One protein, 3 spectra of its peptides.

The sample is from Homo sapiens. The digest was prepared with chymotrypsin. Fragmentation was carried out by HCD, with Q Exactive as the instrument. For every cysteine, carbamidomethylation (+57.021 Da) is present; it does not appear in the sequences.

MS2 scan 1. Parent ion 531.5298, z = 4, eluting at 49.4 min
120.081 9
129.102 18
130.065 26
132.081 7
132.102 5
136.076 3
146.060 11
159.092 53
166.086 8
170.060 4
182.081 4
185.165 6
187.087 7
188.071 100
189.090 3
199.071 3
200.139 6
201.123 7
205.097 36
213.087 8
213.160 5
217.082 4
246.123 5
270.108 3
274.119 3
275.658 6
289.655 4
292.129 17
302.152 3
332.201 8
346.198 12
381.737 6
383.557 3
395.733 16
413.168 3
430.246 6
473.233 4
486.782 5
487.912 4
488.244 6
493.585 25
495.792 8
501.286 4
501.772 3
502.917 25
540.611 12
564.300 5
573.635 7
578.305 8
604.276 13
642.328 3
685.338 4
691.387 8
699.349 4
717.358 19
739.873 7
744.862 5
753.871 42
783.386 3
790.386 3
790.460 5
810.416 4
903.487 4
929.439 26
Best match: DTAKGMLPDPKNTHIVISW [99%]
Annotation: 205.097 (y1); 292.129 (y2); 217.082 (b2); 473.233 (b5); 604.276 (b6); 717.358 (b7); 929.439 (b9); 685.338 (b13^2); 753.871 (b14^2); 502.917 (b14^3); 810.416 (b15^2); 540.611 (b15^3); 573.635 (b16^3); 187.087 (y1-18); 274.119 (y2-18); 199.071 (b2-18); 270.108 (b3-18); 699.349 (b7-18); 744.862 (b14-18^2); 185.165 (int. IV-28); 200.139 (int. AK); 201.123 (int. IS); 213.087 (int. PD); 213.160 (int. IV); 302.152 (int. GML); 430.246 (int. KGML); 578.305 (int. PKNTH); 691.387 (int. PKNTHI); 159.092 (imm W)

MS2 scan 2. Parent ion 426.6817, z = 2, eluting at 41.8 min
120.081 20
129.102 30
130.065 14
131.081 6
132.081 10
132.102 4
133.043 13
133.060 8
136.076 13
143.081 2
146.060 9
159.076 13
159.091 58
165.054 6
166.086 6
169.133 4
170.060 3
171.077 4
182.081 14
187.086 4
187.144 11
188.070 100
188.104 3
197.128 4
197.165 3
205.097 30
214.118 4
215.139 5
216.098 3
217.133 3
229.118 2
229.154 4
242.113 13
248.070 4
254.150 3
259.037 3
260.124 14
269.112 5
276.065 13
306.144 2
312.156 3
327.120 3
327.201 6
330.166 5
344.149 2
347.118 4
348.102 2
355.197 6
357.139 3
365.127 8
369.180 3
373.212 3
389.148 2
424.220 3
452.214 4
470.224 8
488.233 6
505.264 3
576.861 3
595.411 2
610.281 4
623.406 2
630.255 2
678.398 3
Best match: TGTLDCW [98%]
Annotation: 205.097 (y1); 365.127 (y2); 159.076 (b2); 260.124 (b3); 373.212 (b4); 488.233 (b5); 187.086 (y1-18); 347.118 (y2-18); 242.113 (b3-18); 355.197 (b4-18); 470.224 (b5-18); 630.255 (b6-18); 131.081 (a2); 312.156 (int. TLD-18); 330.166 (int. TLD); 389.148 (int. LDC); 133.043 (imm C(cam)); 159.091 (imm W)

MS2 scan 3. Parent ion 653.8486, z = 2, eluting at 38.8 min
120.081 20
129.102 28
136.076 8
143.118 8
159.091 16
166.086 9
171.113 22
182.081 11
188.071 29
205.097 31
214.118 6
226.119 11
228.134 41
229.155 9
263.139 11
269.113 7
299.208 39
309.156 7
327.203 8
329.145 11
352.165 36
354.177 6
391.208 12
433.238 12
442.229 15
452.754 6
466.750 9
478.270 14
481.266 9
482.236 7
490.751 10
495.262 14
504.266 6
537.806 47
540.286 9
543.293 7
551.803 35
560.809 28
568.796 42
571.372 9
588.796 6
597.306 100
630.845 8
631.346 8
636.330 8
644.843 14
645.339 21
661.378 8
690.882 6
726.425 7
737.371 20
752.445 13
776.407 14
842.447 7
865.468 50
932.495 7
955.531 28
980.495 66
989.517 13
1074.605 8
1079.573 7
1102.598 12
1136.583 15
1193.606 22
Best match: LGGVDKRTQFW [99%]
Annotation: 205.097 (y1); 352.165 (y2); 737.371 (y5); 865.468 (y6); 433.238 (y6^2); 980.495 (y7); 490.751 (y7^2); 540.286 (y8^2); 1136.583 (y9); 568.796 (y9^2); 1193.606 (y10); 597.306 (y10^2); 171.113 (b2); 228.134 (b3); 327.203 (b4); 442.229 (b5); 726.425 (b7); 955.531 (b9); 478.270 (b9^2); 1102.598 (b10); 551.803 (b10^2); 482.236 (y7-17^2); 588.796 (y10-17^2); 543.293 (b10-17^2); 143.118 (a2); 299.208 (a4); 1074.605 (a10); 644.843 (precursor-18^2); 645.339 (precursor-17^2); 214.118 (int. GGV); 329.145 (int. GGVD); 120.081 (imm F); 159.091 (imm W)

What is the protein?
ADP/ATP translocase 2 (SLC25A5, P05141).

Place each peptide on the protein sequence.
LGGVDKRTQFW (100-110), DTAKGMLPDPKNTHIVISW (196-214), TGTLDCW (252-258).

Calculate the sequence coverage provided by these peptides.
They cover 37 of 298 residues (12%).